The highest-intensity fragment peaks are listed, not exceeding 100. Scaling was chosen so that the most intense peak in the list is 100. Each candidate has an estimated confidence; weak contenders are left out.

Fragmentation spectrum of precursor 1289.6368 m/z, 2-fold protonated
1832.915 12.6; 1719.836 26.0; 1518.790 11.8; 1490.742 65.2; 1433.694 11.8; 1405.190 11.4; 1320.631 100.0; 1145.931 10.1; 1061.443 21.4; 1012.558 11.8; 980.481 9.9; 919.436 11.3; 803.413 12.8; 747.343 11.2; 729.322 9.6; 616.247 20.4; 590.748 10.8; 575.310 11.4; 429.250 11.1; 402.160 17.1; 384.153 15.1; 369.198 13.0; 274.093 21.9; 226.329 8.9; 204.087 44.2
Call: NDATMTILDIGLPTGFDIDEADLK
Conf.: 0.90
Chemical formula: C112H180N26O41S; Backbone bonds with an ion: 7 of 23; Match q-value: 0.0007; Measured neutral mass: 2577.259 Da; Order not fixed by the main ion series: N1-T4, M5-I7, L8-I10, P13-D17, I18-D19, E20-K24
Peak labels: 384.15 (b_4-H2O), 402.16 (b_4), 575.31 (y_5), 616.25 (b_6-H2O), 729.32 (b_7-H2O), 747.34 (b_7), 803.41 (y_7), 1320.63 (y_12), 1433.69 (y_13), 1490.74 (y_14)

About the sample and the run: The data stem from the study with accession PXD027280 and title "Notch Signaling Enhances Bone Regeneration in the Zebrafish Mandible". The biological material was derived from Danio rerio. Homogenized mandible tissue protein (200 µg) digested by FASP with LysC and trypsin, C18 desalted; nanoUPLC 180 min reversed-phase gradient on Q Exactive HF, positive ESI, Top15 data-dependent HCD. Sample details: material: regenerating mandible tissue. enzyme=trypsin. Which instrument? Q Exactive HF. Fragment m/z values are singly charged equivalents where a charge could be assigned, and as recorded otherwise.